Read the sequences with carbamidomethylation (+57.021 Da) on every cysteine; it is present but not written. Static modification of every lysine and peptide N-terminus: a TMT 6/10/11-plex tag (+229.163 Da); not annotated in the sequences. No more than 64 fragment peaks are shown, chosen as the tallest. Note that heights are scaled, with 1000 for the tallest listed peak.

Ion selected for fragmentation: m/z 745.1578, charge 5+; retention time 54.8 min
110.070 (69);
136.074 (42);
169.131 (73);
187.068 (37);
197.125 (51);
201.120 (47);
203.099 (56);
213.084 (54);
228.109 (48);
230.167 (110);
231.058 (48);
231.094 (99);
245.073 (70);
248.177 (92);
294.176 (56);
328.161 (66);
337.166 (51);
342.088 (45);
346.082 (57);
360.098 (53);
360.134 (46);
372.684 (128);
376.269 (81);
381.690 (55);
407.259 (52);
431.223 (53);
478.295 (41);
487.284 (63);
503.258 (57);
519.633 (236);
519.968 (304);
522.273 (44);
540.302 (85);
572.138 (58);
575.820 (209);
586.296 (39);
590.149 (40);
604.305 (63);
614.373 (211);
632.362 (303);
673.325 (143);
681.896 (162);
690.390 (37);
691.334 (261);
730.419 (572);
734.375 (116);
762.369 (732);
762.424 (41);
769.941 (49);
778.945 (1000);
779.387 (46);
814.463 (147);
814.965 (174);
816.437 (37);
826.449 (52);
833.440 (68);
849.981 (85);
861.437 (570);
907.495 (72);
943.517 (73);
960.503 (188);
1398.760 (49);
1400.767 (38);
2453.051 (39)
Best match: GSETSAVVTEEDDDDEDAAPPVIAPRPDHTK
Reliability: 99%
Modified residues: only the fixed ones; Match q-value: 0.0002; Protein's organism: Mus musculus; Observed mass: 3720.753 Da
Peak labels:
* 110.070 = Imm-H
* 169.131 = int. PV-CO
* 187.068 = int. DA
* 197.125 = int. PV
* 201.120 = int. VT
* 203.099 = int. ET-CO
* 213.084 = int. PD
* 230.167 = tag ion
* 231.058 = int. DD
* 231.094 = int. ET
* 245.073 = int. ED
* 294.176 = int. PPV
* 342.088 = int. EDD-H2O
* 346.082 = int. DDD
* 360.098 = int. EDD
* 360.134 = int. TEE
* 376.269 = y(1)
* 407.259 = int. PPVI
* 478.295 = int. PPVIA
* 487.284 = y(11)^3
* 503.258 = b(3)
* 519.633 = y(12)^3
* 519.968 = y(12)^3 M+1
* 540.302 = y(7)^2
* 575.820 = y(8)^2
* 586.296 = b(4)-H2O
* 604.305 = b(4)
* 614.373 = y(3)
* 632.362 = y(9)^2
* 673.325 = b(5)-H2O
* 681.896 = y(10)^2
* 691.334 = b(5)
* 730.419 = y(11)^2
* 734.375 = a(6)
* 762.369 = b(6)
* 769.941 = y(12)-H2O^2
* 778.945 = y(12)^2
* 814.463 = y(13)^2
* 814.965 = y(13)^2 M+1
* 826.449 = y(5)
* 833.440 = a(7)
* 849.981 = y(14)^2
* 861.437 = b(7)
* 907.495 = y(15)^2
* 960.503 = b(8)

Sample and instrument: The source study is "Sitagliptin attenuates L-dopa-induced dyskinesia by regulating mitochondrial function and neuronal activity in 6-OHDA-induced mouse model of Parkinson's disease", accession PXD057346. This sample is of Mus musculus origin. Sample details: run type: fraction series; material: striatum; mixed conditions: vehicle + L-dopa and sitagliptin + L-dopa; fraction: fraction 03. The proteins were cleaved with trypsin. Acquisition: HCD on Orbitrap Exploris 240.